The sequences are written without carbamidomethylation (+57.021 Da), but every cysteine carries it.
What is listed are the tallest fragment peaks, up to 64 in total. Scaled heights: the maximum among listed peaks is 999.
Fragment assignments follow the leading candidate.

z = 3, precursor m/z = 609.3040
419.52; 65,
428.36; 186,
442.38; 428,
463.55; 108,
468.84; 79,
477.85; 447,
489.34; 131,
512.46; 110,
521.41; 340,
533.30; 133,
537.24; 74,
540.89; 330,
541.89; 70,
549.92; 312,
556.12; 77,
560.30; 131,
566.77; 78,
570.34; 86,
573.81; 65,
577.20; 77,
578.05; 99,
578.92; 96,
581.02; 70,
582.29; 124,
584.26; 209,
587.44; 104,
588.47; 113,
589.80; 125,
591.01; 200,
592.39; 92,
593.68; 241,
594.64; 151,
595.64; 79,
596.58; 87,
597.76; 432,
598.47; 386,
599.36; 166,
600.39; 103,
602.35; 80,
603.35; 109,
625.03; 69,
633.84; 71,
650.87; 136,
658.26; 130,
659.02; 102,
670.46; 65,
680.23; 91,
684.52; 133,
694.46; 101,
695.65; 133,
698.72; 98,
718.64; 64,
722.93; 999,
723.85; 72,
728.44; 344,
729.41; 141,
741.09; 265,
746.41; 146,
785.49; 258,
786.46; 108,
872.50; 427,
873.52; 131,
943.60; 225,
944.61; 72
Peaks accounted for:
y(5)	489.34
y(8) +PAA	728.44
y(9) +G	785.49
y(10) +S	872.50
y(11) +A	943.60
y(12)(2+) +H	540.89
y(15)(2+) +ESA	684.52
y(16)(2+) +L	741.09
b(7)	746.41
b(8)(2+) +H	442.38
b(9)(2+) +A	477.85
b(10)(2+) +S	521.41
b(11)(2+) +G	549.92
b(12)(2+) +P	598.47
b(13)(2+) +A	633.84
b(5)-H2O	570.34
b(9)-H2O(2+)	468.84
b(10)-H2O(2+)	512.46
y(6) or a(5)	560.30
y(9) isotope	786.46
y(10) isotope	873.52
y(11) isotope	944.61
Candidates: {"CGKLESAHASGPAATAAAR": "fairly high, 90%"}
Mods: only the fixed ones
Molecular formula: C74H124N26O26S
Theoretical neutral mass: 1824.8901 Da
Precursor mass error: +0.0 ppm
Backbone bonds with an ion: 10 of 18
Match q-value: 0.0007
Residues whose order the peaks leave open: C1-K3, E5-A7, T15-R19

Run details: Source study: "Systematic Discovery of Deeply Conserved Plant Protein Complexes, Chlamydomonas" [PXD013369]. This one is from Chlamydomonas reinhardtii. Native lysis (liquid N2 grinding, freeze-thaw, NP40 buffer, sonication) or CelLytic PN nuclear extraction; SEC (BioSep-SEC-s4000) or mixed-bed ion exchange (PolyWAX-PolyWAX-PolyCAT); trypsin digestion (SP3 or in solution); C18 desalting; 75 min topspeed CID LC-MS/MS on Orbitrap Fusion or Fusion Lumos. Conditions of this sample: run type: fraction series; strain: UTEX 2337 (cell wall-less); material: whole cells; extract: nuclear extract (CelLytic PN kit); method: size exclusion fractionation (BioSep-SEC-s4000), Orbitrap Fusion; fraction: 34. Protease used: trypsin. Expect fragment mass errors of up to 0.5 m/z.